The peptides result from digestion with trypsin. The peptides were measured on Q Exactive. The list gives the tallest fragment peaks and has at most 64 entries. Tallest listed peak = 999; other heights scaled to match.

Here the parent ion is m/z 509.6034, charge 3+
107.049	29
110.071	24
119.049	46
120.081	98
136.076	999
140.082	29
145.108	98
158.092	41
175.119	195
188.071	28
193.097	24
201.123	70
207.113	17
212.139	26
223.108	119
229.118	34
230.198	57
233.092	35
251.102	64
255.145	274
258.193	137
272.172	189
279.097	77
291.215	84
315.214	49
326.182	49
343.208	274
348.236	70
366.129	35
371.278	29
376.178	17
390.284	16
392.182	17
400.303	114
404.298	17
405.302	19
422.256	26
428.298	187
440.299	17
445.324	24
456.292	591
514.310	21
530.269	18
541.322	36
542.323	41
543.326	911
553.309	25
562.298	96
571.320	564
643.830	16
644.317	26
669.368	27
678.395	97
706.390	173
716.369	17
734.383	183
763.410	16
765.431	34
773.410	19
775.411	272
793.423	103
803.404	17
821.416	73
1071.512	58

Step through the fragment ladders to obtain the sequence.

The precursor m/z of 509.6034 at charge 3+ translates to a neutral mass of 1525.788 Da.

With water plus a proton (19.018) as the starting point, the y ladder from the C-terminus reads:
y1 175.119: +156.101 = R
y2 272.172: +97.053 = P
y3 343.208: +71.036 = A
y4 456.292: +113.084 = L/I
y5 571.320: +115.028 = D
y6 734.383: +163.063 = Y
y7 821.416: +87.033 = S
Last y -> MH+ (whole peptide): 705.38 = residues left unassigned

b ions: N-terminus first, starting mass one proton (1.007):
b1 258.193: +257.186 = L/I with the terminal +144.10
b2 315.214: +57.021 = G
b3 428.298: +113.084 = L/I
b4 543.326: +115.028 = D
b5 706.390: +163.064 = Y
b6 793.423: +87.033 = S
b8 1071.512: +278.089 = a gap that fits D + Y, or F + M, or M + M(+15.99) (order open)

Peptide: (itraq4)-LGLDYSYDLAPR | calculated mass: 1525.790 Da. The ladders do not distinguish L from I.

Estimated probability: 0.99
Marked peaks:
y1	175.12
y2	272.17
y3	343.21
y4	456.29
y5	571.32
y6	734.38
y7	821.42
b1	258.19
b2	315.21
b3	428.30
b4	543.33
b5	706.39
b6	793.42
b8	1071.51
y1-NH3	158.09
y2-NH3	255.15
y3-NH3	326.18
y5-H2O	553.31
y6-H2O	716.37
y7-H2O	803.40
b6-H2O	775.41
a1	230.20
a3	400.30
a5	678.40
a6	765.43
internal LD-CO	201.12
internal YS-CO	223.11
internal LD	229.12
internal YS-H2O	233.09
internal YS	251.10
internal DY	279.10
internal DYS	366.13
internal LDY	392.18
Imm-Y	136.08
intact tag	145.11